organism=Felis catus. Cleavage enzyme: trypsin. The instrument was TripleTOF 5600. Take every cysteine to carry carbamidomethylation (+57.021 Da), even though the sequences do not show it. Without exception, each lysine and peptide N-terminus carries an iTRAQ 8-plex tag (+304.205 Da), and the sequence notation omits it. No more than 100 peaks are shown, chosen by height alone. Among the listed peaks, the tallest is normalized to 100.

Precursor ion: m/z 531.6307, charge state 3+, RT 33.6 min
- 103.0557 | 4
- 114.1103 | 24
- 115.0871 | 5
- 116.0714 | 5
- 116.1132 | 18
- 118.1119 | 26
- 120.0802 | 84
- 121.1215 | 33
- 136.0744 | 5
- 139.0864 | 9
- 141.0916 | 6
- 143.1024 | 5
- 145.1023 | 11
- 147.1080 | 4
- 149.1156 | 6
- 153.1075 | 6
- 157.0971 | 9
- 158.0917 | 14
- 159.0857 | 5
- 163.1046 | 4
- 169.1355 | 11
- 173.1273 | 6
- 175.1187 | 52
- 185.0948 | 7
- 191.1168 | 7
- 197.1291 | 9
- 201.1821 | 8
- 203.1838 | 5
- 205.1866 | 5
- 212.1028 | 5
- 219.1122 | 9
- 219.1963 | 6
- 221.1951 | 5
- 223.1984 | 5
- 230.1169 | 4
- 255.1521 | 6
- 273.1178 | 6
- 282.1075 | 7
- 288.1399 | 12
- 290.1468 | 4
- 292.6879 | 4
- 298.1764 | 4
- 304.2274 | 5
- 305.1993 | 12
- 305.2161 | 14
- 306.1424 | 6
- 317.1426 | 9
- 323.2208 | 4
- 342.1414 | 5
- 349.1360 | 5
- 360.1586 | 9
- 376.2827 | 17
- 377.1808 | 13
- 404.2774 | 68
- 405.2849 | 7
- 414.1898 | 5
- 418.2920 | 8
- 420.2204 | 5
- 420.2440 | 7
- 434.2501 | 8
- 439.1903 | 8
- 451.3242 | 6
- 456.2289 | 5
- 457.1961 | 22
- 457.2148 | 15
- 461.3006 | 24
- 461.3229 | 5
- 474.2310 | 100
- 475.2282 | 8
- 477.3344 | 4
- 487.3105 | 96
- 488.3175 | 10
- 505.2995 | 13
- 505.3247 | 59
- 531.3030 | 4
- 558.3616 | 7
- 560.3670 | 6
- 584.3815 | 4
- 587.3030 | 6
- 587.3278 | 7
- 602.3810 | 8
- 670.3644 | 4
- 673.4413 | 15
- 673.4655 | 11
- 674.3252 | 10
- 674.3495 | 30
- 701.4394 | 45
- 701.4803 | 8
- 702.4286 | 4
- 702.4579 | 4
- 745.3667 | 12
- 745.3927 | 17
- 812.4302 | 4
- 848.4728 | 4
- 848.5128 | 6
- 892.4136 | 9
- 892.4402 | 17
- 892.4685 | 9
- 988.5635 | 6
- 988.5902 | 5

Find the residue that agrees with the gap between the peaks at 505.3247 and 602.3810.
The spacing comes out at 97.0563. That corresponds to proline (P), residue mass 97.0528.

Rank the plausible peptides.
  VTPVFASIPSDR [99%]

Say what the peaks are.
114.1103 tag reporter, 116.1132 tag reporter, 118.1119 tag reporter, 121.1215 tag reporter, 158.0917 y1-NH3, 175.1187 y1, 191.1168 int(FA-CO), 197.1291 int(PV), 219.1122 int(FA), 273.1178 y2-NH3, 290.1468 y2, 298.1764 int(TPV), 306.1424 int(FAS), 376.2827 a1, 377.1808 y3, 404.2774 b1, 405.2849 b1 iso1, 456.2289 y4-H2O, 457.1961 y4-NH3, 474.2310 y4, 477.3344 a2, 487.3105 b2-H2O, 488.3175 b2-H2O iso1, 505.3247 b2, 584.3815 b3-H2O, 587.3030 y5, 602.3810 b3, 674.3495 y6, 701.4394 b4, 745.3927 y7, 848.5128 b5, 892.4402 y8, 988.5902 b7-H2O